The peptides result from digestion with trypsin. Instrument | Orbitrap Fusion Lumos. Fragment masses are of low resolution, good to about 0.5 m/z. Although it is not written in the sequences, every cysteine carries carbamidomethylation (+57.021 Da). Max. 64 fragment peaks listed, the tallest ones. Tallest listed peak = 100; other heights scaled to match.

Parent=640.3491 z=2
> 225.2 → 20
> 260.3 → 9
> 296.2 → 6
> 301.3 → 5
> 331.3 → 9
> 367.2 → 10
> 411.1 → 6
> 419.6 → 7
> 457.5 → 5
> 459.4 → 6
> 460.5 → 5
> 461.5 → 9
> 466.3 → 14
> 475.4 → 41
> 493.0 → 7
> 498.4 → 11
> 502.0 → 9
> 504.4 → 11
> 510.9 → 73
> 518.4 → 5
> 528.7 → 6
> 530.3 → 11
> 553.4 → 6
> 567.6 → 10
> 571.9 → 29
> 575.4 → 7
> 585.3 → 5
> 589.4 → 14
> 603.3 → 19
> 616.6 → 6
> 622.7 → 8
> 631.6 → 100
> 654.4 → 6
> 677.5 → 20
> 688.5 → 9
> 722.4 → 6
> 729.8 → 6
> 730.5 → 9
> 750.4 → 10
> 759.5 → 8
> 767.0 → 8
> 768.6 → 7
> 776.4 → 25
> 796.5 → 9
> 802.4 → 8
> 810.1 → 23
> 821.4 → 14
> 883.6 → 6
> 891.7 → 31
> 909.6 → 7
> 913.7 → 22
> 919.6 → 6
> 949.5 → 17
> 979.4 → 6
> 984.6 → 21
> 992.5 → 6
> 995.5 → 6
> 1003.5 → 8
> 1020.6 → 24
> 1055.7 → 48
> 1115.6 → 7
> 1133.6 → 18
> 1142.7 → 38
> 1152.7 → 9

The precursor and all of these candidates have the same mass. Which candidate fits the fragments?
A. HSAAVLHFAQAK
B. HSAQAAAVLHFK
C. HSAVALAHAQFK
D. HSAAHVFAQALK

Which one? D, HSAAHVFAQALK.

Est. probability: 99%
Annotation: {"260.3": "y2", "331.3": "y3", "459.4": "y4", "530.3": "y5", "677.5": "y6", "776.4": "y7", "913.7": "y8", "457.5": "y8(2+)", "984.6": "y9", "493.0": "y9(2+)", "1055.7": "y10", "1142.7": "y11", "571.9": "y11(2+)", "225.2": "b2", "296.2": "b3", "367.2": "b4", "504.4": "b5", "603.3": "b6", "750.4": "b7", "821.4": "b8", "949.5": "b9", "475.4": "b9(2+)", "1020.6": "b10", "510.9": "b10(2+)", "1133.6": "b11", "759.5": "y7-NH3", "585.3": "b6-H2O", "1003.5": "b10-NH3", "1115.6": "b11-H2O", "575.4": "a6", "722.4": "a7", "631.6": "parent-H2O(2+)"}